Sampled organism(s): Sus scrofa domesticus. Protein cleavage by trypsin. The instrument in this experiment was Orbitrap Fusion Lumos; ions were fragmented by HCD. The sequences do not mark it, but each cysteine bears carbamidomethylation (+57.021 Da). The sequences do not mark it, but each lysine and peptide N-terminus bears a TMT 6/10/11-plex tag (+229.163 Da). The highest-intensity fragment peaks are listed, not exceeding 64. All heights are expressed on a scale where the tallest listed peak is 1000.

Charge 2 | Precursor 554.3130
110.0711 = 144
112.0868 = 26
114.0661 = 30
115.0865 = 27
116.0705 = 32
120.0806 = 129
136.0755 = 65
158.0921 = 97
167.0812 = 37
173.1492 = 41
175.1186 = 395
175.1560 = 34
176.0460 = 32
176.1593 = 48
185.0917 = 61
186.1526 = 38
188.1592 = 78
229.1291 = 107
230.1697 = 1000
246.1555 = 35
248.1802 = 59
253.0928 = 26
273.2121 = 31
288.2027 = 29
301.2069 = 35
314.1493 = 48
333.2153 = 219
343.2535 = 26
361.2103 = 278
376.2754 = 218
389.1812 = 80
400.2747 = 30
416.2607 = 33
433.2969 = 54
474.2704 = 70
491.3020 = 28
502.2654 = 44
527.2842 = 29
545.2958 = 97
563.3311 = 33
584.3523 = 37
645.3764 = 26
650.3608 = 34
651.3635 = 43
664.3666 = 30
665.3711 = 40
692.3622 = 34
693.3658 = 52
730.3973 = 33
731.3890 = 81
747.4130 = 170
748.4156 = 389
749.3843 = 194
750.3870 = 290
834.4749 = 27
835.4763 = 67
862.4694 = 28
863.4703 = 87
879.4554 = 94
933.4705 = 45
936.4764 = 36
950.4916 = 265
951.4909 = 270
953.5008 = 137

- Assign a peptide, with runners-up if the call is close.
    MPSFGLAR (firm, 99%)

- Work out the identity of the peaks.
  imm R-NH3 112.0868, imm F 120.0806, y1-NH3 158.0921, y1 175.1186, y2-NH3 229.1291, whole tag 230.1697, y2 246.1555, a1 333.2153, b1 361.2103, int. PSFG 389.1812, y4 416.2607, int. PSFGL 502.2654, b3-H2O 527.2842, b3 545.2958, y5 563.3311, y6 650.3608, a4 664.3666, b4 692.3622, y7 747.4130, b5 749.3843, a6 834.4749, b6 862.4694

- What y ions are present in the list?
  y1, y2, y4, y5, y6 and y7.

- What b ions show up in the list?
  b1, b3, b4, b5 and b6.

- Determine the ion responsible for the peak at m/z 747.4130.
  The peak at m/z 747.4130 comes from y7, that is, the last 7 residues (PSFGLAR), charge 1+.